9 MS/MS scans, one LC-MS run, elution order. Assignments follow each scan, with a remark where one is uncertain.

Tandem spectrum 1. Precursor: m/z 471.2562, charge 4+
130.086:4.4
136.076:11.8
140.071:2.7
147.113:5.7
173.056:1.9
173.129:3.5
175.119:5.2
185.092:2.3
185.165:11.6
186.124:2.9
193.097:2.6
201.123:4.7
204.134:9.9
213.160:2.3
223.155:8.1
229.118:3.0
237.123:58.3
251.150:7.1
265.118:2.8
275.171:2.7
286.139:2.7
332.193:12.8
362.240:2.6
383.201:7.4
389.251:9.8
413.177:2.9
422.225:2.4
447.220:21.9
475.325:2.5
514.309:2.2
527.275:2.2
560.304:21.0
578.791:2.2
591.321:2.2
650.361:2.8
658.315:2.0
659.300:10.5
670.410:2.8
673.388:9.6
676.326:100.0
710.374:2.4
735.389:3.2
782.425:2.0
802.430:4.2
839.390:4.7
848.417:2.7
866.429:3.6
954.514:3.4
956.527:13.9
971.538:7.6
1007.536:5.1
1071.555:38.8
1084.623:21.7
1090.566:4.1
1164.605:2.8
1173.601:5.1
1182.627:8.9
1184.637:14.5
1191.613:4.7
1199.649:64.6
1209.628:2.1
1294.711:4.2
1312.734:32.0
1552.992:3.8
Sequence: HIK(cam)VDKDNTTIIDGAGK - weak, 60% / HIKVD(cam)KDNTTIIDGAGK - very weak, 5%
The doubt is over which residue is modified.
Peak annotations, taking the likeliest candidate:
- 447.220: y5+
- 560.304: y6+
- 332.193: y4+
- 204.134: y2+
- 673.388: y7+
- 223.155: a2+
- 251.150: b2+
- 147.113: y1+
- 1007.536: b8+
- 1191.613: b10-H2O+
- 130.086: y1-NH3+
- 1090.566: b9-H2O+
- 186.124: y2-H2O+
- 650.361: b5+
- 275.171: y3+
- 1209.628: b10+

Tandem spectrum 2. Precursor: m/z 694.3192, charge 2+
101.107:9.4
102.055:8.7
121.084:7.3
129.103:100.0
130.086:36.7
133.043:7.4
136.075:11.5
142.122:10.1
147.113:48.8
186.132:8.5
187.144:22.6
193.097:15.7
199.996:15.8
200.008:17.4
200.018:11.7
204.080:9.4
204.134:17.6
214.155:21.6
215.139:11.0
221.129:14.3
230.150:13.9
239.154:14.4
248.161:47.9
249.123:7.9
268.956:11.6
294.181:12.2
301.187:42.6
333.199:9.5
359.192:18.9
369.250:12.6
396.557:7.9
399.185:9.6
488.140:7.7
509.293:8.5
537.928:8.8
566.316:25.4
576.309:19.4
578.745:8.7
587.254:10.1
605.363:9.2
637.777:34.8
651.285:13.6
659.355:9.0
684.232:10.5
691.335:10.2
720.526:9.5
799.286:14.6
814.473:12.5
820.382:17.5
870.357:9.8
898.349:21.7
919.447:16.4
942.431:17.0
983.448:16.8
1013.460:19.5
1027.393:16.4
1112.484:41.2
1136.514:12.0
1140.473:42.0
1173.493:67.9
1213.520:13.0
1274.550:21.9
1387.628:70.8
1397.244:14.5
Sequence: ITC(cam)AC(cam)GNVIETK with a sodium ion in place of a proton (+21.982 Da); the site is not settled - strong, 90%
Peak annotations:
- 129.103: y1-H2O+
- 1387.628: p+
- 1173.493: y10+
- 147.113: y1+
- 248.161: y2+
- 1140.473: b10+
- 1112.484: a10+
- 130.086: y1-NH3+
- 637.777: y11++
- 187.144: a2+
- 1274.550: y11+
- 1013.460: y9+
- 942.431: y8+
- 230.150: y2-H2O+
- 215.139: b2+
- 587.254: y10++
- 399.185: y3+
- 101.107: immonium K
- 578.745: y10-NH3++
- 133.043: immonium C(cam)

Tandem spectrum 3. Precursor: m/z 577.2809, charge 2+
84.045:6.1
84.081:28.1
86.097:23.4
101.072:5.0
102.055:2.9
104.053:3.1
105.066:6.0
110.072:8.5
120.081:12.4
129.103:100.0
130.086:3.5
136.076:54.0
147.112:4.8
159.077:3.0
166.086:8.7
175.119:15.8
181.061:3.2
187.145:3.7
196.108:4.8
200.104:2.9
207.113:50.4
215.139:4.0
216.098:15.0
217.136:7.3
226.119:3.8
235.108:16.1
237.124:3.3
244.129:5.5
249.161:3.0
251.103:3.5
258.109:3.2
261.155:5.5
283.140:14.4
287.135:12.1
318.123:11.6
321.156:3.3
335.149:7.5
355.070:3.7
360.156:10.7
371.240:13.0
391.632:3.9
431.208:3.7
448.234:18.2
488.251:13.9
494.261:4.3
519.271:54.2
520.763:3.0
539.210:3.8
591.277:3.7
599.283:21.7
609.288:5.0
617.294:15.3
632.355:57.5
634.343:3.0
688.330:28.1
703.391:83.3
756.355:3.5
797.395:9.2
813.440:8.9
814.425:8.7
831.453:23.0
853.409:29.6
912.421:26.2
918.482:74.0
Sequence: DGKPFDKEAF - strong, 85%
Monoisotopic mass: 1152.5451 Da
Share of listed intensity explained: 12%
Cleavages seen: 6 of 9
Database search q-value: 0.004
Peak annotations:
- 853.409: y7+
- 84.081: immonium K-NH3
- 283.140: b3-H2O+
- 120.081: immonium F
- 166.086: y1+
- 84.045: immonium E-H2O
- 609.288: y5+
- 494.261: y4+
- 591.277: y5-H2O+
- 756.355: y6+
- 237.124: y2+
- 102.055: immonium E

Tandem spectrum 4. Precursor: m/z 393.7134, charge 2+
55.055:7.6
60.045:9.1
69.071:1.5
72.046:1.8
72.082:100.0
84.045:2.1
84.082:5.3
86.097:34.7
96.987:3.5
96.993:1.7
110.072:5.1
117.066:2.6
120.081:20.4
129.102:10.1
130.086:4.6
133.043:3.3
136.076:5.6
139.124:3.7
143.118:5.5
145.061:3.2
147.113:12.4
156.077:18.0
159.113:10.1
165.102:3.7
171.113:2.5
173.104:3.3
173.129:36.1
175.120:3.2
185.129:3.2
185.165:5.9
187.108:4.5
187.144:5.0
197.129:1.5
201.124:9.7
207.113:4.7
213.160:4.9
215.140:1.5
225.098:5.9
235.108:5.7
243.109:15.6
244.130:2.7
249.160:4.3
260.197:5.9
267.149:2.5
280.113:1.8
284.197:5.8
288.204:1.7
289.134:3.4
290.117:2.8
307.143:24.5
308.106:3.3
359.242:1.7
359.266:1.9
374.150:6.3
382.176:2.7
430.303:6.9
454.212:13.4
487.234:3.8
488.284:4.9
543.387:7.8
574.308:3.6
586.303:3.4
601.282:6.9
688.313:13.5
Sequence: SLVLMSH - moderate, 75%
Peak annotations:
- 72.082: immonium V
- 173.129: a2+
- 86.097: immonium L/I
- 156.077: y1+
- 243.109: y2+
- 201.124: b2+
- 60.045: a1+
- 374.150: y3+
- 225.098: y2-H2O+
- 185.165: internal LV-CO
- 110.072: immonium H
- 213.160: internal LV
- 487.234: y4+
- 586.303: y5+

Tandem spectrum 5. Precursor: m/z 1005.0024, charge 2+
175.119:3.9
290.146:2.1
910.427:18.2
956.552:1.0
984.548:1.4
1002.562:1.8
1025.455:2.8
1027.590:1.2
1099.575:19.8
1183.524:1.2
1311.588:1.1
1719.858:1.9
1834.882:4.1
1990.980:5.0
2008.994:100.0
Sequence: IRELSVQSAN(deam)GIYSAEDR - strong, 90%
Monoisotopic mass: 2007.9861 Da
Share of listed intensity explained: 95%
Cleavages seen: 6 of 17
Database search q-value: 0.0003
Peak annotations:
- 2008.994: p+
- 1099.575: b10+
- 910.427: y8+
- 1834.882: b17+
- 175.119: y1+
- 1025.455: y9+
- 290.146: y2+
- 1719.858: b16+
- 984.548: b9+
- 1183.524: y11+
- 1311.588: y12+
- 956.552: a9+

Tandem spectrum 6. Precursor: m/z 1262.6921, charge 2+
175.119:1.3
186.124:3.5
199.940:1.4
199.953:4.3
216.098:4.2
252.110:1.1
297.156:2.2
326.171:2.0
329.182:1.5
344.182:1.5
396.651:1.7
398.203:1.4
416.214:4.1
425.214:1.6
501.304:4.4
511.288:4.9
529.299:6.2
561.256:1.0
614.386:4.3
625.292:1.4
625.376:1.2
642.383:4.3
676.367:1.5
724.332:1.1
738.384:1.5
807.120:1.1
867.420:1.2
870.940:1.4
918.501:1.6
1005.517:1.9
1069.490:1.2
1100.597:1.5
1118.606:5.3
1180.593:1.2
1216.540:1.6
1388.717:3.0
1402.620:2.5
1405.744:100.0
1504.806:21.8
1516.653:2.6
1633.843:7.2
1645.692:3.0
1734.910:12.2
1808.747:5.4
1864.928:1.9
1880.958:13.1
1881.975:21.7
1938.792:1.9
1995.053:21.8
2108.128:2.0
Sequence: GKETIIFTEVPYQVNTTNLVTR isolated at M+1 - strong, 90%
Monoisotopic mass: 2522.3381 Da
Share of listed intensity explained: 81%
Cleavages seen: 10 of 21
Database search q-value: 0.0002
Peak annotations:
- 1405.744: y12+
- 1995.053: y17+
- 1504.806: y13+
- 1881.975: y16+
- 1734.910: y15+
- 1633.843: y14+
- 529.299: b5+
- 1118.606: b10+
- 511.288: b5-H2O+
- 501.304: a5+
- 614.386: a6+
- 642.383: b6+
- 216.098: internal NT
- 416.214: b4+
- 186.124: b2+
- 1388.717: y12-NH3+
- 297.156: b3-H2O+
- 326.171: internal EVP
- 2108.128: y18+
- 918.501: y8+
- 329.182: internal TNL
- 344.182: internal ETI
- 1100.597: b10-H2O+
- 398.203: b4-H2O+
- 175.119: y1+

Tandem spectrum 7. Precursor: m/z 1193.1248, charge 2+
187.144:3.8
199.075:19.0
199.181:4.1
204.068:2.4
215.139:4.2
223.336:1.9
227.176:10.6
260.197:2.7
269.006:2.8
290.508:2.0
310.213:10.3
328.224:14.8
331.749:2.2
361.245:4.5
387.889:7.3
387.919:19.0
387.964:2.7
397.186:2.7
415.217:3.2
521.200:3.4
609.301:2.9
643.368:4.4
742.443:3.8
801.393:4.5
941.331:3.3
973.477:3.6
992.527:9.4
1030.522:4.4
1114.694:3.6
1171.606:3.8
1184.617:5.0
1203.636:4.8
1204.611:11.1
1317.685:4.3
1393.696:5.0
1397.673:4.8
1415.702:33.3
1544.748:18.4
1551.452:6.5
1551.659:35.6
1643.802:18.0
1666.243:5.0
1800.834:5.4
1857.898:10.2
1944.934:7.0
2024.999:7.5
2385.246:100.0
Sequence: ILTLSDVVEPDNTVTLYETIK, carrying a sodium ion in place of a proton (+21.982 Da) at an undetermined site - strong, 90%
Peak annotations:
- 2385.246: p+
- 1544.748: y13+
- 1643.802: y14+
- 328.224: b3+
- 1204.611: b11+
- 227.176: b2+
- 310.213: b3-H2O+
- 1857.898: y16+
- 992.527: b9+
- 2024.999: b18+
- 1944.934: y17+
- 1393.696: y12+
- 1184.617: p-NH3++
- 361.245: y3+
- 643.368: b6+
- 199.181: a2+
- 742.443: b7+
- 415.217: internal LSDV
- 260.197: y2+

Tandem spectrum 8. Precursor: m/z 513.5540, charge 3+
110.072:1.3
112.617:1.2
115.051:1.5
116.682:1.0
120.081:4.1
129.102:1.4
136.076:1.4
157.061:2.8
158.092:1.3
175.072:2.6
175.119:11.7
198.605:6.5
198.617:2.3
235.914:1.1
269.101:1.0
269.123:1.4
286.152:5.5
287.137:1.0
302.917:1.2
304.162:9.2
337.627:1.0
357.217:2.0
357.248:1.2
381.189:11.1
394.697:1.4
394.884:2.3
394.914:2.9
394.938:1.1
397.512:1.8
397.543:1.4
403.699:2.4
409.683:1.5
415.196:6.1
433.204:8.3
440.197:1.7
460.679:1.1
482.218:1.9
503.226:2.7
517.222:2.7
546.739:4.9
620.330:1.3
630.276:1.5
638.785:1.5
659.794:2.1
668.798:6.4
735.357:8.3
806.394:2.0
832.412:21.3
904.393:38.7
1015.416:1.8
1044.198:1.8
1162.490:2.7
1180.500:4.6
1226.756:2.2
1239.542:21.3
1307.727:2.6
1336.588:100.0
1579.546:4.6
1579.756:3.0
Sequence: SDPFLFFVDEER + a calcium ion in place of two protons (+37.947 Da) (site open) - strong, 90%
Peak annotations:
- 1336.588: y10+
- 1239.542: y9+
- 175.119: y1+
- 304.162: y2+
- 433.204: y3+
- 668.798: y10++
- 415.196: y3-H2O+
- 286.152: y2-H2O+
- 546.739: y8++
- 120.081: immonium F
- 175.072: a2+
- 659.794: y10-H2O++
- 158.092: y1-NH3+
- 287.137: y2-NH3+

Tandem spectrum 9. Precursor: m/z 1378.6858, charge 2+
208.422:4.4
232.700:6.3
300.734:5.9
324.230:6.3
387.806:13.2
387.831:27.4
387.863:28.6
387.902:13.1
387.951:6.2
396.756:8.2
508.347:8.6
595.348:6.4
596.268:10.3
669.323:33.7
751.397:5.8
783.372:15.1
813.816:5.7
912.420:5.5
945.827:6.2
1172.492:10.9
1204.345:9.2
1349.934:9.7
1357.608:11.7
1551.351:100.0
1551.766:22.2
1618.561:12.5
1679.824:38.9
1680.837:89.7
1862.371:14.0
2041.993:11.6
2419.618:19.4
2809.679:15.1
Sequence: EDLAQGVYSLPLILAMEENPDYFK isolated at M+1 - weak, 60%
Peak annotations:
- 1680.837: y14+ 13C
- 1679.824: y14+
- 669.323: y5+
- 783.372: y6+
- 1172.492: y9+
- 596.268: b6-H2O+
- 912.420: y7+

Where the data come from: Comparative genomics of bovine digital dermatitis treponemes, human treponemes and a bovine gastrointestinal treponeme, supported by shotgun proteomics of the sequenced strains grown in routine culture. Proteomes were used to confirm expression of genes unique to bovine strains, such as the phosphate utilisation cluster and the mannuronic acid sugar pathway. Sample conditions: organism: Treponema phagedenis; material: cell pellet. The proteins underwent trypsin digestion. Acquired on Q Exactive.